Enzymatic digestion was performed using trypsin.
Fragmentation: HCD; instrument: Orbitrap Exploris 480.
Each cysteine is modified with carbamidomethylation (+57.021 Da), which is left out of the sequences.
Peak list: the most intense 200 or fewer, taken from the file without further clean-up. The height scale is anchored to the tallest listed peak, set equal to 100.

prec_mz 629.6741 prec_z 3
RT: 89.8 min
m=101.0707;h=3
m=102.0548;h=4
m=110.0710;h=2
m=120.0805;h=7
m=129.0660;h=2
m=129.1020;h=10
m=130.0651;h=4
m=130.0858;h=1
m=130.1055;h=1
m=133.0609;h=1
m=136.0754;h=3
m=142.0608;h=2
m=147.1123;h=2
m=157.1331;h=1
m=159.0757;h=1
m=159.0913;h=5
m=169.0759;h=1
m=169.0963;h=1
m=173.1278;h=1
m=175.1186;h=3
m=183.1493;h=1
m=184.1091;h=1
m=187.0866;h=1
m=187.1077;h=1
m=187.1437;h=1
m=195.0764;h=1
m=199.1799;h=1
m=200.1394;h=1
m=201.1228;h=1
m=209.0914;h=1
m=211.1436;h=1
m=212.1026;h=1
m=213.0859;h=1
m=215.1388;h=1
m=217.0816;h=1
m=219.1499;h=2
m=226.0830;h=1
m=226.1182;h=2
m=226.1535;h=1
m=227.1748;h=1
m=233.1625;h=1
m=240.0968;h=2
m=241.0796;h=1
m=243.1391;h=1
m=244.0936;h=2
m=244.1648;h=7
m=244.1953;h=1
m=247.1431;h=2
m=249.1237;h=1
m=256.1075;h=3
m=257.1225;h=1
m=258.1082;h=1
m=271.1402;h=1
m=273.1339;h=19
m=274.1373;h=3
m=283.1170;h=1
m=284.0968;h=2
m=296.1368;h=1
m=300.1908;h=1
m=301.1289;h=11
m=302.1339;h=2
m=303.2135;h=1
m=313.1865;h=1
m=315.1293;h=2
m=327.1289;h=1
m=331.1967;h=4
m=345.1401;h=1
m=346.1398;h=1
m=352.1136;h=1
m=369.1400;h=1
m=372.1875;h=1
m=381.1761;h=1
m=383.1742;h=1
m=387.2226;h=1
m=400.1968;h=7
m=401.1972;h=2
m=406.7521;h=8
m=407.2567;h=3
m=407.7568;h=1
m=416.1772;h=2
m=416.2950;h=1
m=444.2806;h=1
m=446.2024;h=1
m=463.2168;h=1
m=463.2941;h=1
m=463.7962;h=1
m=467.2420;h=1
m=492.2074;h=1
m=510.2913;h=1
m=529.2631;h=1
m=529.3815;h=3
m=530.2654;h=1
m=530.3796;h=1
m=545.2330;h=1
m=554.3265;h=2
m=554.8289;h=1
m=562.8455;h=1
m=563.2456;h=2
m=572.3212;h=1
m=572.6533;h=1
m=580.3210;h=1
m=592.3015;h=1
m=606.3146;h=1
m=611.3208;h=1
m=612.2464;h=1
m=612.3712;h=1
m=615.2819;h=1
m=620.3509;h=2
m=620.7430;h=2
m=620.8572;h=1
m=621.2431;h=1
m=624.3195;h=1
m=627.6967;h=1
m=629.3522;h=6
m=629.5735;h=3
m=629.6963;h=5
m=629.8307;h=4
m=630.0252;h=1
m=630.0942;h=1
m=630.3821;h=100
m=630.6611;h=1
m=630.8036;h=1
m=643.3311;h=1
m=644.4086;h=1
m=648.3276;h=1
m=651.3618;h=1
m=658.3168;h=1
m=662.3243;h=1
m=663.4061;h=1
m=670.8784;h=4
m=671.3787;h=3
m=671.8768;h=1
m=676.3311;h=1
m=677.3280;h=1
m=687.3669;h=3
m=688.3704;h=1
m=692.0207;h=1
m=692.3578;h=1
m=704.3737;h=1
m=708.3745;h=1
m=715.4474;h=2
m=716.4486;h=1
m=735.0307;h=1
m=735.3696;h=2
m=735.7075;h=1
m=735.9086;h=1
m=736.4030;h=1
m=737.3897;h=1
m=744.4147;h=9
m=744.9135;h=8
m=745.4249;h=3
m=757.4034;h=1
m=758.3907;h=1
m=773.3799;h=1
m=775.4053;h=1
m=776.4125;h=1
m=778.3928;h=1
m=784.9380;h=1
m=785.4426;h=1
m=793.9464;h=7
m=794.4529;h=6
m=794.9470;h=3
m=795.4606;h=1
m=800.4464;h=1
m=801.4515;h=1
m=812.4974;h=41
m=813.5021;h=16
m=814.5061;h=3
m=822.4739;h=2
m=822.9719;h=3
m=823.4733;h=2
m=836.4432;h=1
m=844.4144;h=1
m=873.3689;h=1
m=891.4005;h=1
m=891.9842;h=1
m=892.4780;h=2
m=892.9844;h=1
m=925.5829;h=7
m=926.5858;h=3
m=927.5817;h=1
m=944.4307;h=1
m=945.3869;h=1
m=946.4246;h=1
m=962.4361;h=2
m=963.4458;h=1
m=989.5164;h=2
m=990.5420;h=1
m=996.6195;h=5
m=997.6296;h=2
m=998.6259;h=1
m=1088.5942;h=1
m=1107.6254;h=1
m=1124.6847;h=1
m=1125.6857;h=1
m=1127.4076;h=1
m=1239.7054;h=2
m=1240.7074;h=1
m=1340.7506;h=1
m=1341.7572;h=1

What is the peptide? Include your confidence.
{"NWVFTDQALPADLIKR": "99%"}

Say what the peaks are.
y1 (175.1186), y2 (303.2135), y3 (416.2950), y4 (529.3815), y5 (644.4086), y6 (715.4474), y7 (812.4974), y7^2 (406.7521), y8 (925.5829), y8^2 (463.2941), y9 (996.6195), y10 (1124.6847), y10^2 (562.8455), y11 (1239.7054), y11^2 (620.3509), y12 (1340.7506), y12^2 (670.8784), y13^2 (744.4147), y14^2 (793.9464), b2 (301.1289), b3 (400.1968), b7 (891.4005), b8 (962.4361), y3-NH3^2 (200.1394), y10-NH3^2 (554.3265), y14-H2O^2 (784.9380), b2-H2O (283.1170), b3-NH3 (383.1742), b8-H2O (944.4307), a2 (273.1339), int PA (169.0963), int LP-CO (183.1493), int LI-CO (199.1799), int LP (211.1436), int TD (217.0816), int VF-CO (219.1499), int LI (227.1748), int DQ (244.0936), int VF (247.1431), int FT (249.1237), int QAL (313.1865), int DQA (315.1293), int TDQ-H2O (327.1289), int TDQ (345.1401), int TDQA (416.1772), int VFTD (463.2168), int FTDQ (492.2074), int PADLI (510.2913), imm(Q) (101.0707), imm(F) (120.0805), imm(W) (159.0913), a2+i (274.1373), b2+i (302.1339), int TDQ+i (346.1398), b3+i (401.1972), y7^2+i (407.2567), y7^2+2i (407.7568), y8^2+i (463.7962), y10-NH3^2+i (554.8289), y11^2+i (620.8572), y12^2+i (671.3787), y12^2+2i (671.8768), y6+i (716.4486), y13^2+i (744.9135), y14-H2O^2+i (785.4426), y14^2+i (794.4529), y7+i (813.5021), y7+2i (814.5061), y8+i (926.5858), y8+2i (927.5817), b8+i (963.4458), y9+i (997.6296), y9+2i (998.6259), y10+i (1125.6857), y11+i (1240.7074), y12+i (1341.7572)